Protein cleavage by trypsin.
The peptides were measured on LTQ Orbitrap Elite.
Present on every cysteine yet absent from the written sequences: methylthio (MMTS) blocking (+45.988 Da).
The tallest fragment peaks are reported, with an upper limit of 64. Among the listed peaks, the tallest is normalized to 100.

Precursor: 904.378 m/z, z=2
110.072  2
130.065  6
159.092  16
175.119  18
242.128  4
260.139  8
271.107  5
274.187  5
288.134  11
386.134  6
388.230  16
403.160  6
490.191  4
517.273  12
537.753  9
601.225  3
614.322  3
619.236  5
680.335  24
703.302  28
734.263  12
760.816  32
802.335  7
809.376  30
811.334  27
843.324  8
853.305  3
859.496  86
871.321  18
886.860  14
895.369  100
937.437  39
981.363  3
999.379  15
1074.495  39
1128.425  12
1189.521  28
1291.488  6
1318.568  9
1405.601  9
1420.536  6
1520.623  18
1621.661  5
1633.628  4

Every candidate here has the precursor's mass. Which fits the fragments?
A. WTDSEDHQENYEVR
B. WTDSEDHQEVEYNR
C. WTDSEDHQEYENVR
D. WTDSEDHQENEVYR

Choice C, WTDSEDHQEYENVR.

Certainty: very high
Ion assignments:
175.119 y1 +R
274.187 y2 +V
388.230 y3 +N
517.273 y4 +E
680.335 y5 +Y
809.376 y6 +E
937.437 y7 +Q
1074.495 y8 +H
537.753 y8²⁺
1189.521 y9 +D
1318.568 y10 +E
1405.601 y11 +S
703.302 y11²⁺
1520.623 y12 +D
760.816 y12²⁺
1621.661 y13 +T
811.334 y13²⁺
288.134 b2 +WT
403.160 b3 +D
490.191 b4 +S
619.236 b5 +E
734.263 b6 +D
871.321 b7 +H
999.379 b8 +Q
1128.425 b9 +E
1291.488 b10 +Y
1420.536 b11 +E
1633.628 b13 +NV
802.335 y13-H2O²⁺
601.225 b5-H2O
853.305 b7-H2O
981.363 b8-H2O
260.139 a2
843.324 a7
895.369 precursor-H2O²⁺
110.072 Imm-H
159.092 Imm-W